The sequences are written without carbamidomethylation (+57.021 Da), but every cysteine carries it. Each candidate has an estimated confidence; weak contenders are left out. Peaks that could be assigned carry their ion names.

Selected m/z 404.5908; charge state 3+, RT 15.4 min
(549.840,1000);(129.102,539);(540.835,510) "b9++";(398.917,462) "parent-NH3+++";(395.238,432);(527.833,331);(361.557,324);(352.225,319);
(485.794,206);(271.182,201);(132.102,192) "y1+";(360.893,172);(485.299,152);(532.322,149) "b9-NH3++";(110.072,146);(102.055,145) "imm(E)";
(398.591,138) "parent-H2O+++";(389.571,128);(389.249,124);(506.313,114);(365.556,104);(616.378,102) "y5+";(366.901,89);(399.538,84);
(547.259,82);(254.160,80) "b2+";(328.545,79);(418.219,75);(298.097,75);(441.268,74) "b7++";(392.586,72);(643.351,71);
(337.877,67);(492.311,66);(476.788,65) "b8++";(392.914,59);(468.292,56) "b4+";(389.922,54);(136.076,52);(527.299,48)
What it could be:
- PRLTKERAKL (very strong)
Calculated monoisotopic mass: 1210.7510 Da | Precursor mass error: -0.3 ppm | Cleavages seen: 6 of 9 | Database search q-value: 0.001 | Organism: Homo sapiens

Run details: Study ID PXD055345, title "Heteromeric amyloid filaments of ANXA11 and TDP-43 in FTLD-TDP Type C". Origin (species): Homo sapiens. Experimental condition: material: prefrontal cortex, sarkosyl-insoluble filament extract; clinical group: FTLD-TDP type C; extract: sarkosyl-insoluble, chymotrypsin digest; fraction: 4. Proteolysis: chymotrypsin. Instrument: Q Exactive Plus; fragmentation: HCD.